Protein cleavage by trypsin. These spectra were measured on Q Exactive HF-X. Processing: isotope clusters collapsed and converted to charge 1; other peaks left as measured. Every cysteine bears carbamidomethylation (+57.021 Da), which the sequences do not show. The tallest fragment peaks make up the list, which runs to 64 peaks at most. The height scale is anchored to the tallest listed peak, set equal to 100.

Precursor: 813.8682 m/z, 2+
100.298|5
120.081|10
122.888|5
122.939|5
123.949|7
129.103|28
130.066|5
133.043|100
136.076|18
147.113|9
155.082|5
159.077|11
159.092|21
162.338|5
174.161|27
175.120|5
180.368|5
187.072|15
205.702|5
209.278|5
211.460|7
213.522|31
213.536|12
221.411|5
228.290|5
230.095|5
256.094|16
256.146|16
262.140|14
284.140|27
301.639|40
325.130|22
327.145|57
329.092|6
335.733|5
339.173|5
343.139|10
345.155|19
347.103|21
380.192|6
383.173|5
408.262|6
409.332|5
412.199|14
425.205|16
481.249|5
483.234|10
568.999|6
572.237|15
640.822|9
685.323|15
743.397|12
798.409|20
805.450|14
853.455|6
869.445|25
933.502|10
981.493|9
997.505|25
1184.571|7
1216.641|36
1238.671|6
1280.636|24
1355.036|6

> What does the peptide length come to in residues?
A total of 13 residues.

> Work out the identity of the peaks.
147.113 -> y1, 262.140 -> y2, 425.205 -> y3, 572.237 -> y4, 685.323 -> y5, 798.409 -> y6, 869.445 -> y7, 997.505 -> y8, 1280.636 -> y10, 640.822 -> y10^2, 187.072 -> b2, 347.103 -> b3, 129.103 -> y1-18, 805.450 -> y7-64, 933.502 -> y8-64, 1216.641 -> y10-64, 329.092 -> b3-18, 159.077 -> a2, 412.199 -> internal-PWQ, 483.234 -> internal-PWQA, 133.043 -> imm(C(cam)), 136.076 -> imm(Y), 159.092 -> imm(W)

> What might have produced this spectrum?
GECPWQALLM[Oxidation]YDK, probability 0.99